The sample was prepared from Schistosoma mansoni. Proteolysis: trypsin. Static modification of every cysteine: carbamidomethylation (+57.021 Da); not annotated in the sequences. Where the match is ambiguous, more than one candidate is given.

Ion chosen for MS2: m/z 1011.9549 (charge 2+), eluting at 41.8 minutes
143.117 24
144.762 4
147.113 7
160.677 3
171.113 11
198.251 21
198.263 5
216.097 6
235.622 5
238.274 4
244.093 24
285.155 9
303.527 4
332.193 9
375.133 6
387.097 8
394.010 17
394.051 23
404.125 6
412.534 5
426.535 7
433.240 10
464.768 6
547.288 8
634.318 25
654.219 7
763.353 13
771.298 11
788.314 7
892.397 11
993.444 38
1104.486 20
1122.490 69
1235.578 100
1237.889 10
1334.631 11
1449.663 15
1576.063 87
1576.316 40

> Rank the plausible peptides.
GINECDVIETEESNTGGAK 99%

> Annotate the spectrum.
1235.578 [y12] | 1122.490 [y11] | 993.444 [y10] | 634.318 [y7] | 143.117 [a2] | 244.093 [internal-NE] | 1104.486 [y11-H2O] | 1449.663 [y14] | 763.353 [y8] | 892.397 [y9] | 171.113 [b2] | 771.298 [b7-NH3] | 1334.631 [y13] | 433.240 [y5] | 332.193 [y4] | 285.155 [b3] | 547.288 [y6] | 788.314 [b7] | 147.113 [y1] | 375.133 [internal-CDV] | 216.097 [internal-NT] | 404.125 [internal-NEC]

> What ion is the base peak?
The peak at m/z 1235.578 belongs to y12, i.e. the last 12 residues (IETEESNTGGAK), charge 1+.

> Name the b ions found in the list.
b2, b3 and b7.

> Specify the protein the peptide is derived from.
AP-1 complex subunit gamma (A0A3Q0KJ72), residues 606 to 624; the same sequence is also encoded elsewhere (other genes: 1).

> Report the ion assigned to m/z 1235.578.
Identity of m/z 1235.578: y12 - the last 12 residues (IETEESNTGGAK), charge 1+.